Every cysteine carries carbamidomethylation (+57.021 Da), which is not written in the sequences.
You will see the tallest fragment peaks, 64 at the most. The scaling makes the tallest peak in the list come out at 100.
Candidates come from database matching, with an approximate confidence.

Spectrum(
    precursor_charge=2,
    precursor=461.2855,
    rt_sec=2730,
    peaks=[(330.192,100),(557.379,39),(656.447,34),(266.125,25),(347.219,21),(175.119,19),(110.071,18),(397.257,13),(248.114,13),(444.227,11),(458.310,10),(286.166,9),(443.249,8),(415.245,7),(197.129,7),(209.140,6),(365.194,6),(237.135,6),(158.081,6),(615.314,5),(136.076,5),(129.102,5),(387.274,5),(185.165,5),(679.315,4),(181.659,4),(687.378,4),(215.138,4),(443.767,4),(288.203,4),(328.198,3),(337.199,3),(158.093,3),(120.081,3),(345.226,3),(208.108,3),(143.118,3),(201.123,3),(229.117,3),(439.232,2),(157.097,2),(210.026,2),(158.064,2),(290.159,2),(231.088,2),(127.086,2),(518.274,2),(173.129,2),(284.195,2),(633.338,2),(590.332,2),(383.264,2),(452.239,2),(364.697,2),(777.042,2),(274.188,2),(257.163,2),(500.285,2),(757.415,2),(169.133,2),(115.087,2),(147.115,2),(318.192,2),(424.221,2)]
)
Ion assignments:
175.119	y1
274.188	y2
345.226	y3
458.310	y4
557.379	y5
656.447	y6
397.257	y7^2
266.125	b3
365.194	b4
158.093	y1-17
257.163	y2-17
328.198	y3-17
248.114	b3-18
337.199	a4
383.264	internal VVLA
110.071	immonium H
ID: GAHVVLAVR
Match probability: 99%
Other candidates: n/a
PTMs: none; Formula: C41H72N14O10; Matched intensity: 40%; Precursor neutral mass: 920.556 Da

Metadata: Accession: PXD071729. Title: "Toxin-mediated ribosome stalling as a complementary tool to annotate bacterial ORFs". organism=Mycobacterium tuberculosis H37Rv. Digestion: trypsin. The spectra were recorded on Orbitrap Eclipse.